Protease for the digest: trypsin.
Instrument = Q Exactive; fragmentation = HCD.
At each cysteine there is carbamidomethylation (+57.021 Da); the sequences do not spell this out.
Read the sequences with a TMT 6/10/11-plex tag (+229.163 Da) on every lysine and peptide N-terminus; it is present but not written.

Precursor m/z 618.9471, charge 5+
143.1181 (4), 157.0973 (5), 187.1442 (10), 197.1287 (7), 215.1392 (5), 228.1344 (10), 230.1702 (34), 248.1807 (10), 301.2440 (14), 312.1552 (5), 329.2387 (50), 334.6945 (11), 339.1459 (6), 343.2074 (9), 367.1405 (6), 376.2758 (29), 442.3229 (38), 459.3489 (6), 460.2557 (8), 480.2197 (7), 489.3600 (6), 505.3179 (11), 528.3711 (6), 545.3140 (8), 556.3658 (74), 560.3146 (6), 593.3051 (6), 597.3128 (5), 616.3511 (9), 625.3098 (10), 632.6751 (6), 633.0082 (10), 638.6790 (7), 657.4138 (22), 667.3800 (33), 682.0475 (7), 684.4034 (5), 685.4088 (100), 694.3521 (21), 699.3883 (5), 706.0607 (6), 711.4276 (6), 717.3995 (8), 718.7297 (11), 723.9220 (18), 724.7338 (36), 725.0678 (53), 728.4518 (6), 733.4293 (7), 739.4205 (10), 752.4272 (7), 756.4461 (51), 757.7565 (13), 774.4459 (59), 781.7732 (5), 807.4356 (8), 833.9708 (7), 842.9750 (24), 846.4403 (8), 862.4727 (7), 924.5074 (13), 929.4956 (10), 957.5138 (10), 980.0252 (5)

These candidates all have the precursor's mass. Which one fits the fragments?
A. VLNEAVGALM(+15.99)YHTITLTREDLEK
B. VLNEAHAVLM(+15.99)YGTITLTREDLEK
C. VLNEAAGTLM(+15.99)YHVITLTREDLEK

A, which is VLNEAVGALM(+15.99)YHTITLTREDLEK. Matching the b and y ions to the spectrum gives 15 for A, 13 for B and 12 for C.

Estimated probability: 0.90
Ions assigned: 685.4088 (b4), 556.3658 (b3), 774.4459 (y11^2), 756.4461 (b5), 329.2387 (b1), 442.3229 (b2), 230.1702 (whole tag), 667.3800 (y9^2), 376.2758 (y1), 842.9750 (y12^2), 657.4138 (a4), 723.9220 (y10^2), 301.2440 (a1), 924.5074 (y13^2), 505.3179 (y2), 228.1344 (internal LN), 739.4205 (b5-NH3), 187.1442 (internal TI-CO), 733.4293 (y4), 833.9708 (y12-H2O^2), 197.1287 (internal TI-H2O), 862.4727 (y5), 528.3711 (a3), 728.4518 (a5), 560.3146 (y7^2), 215.1392 (internal TI), 157.0973 (internal VG)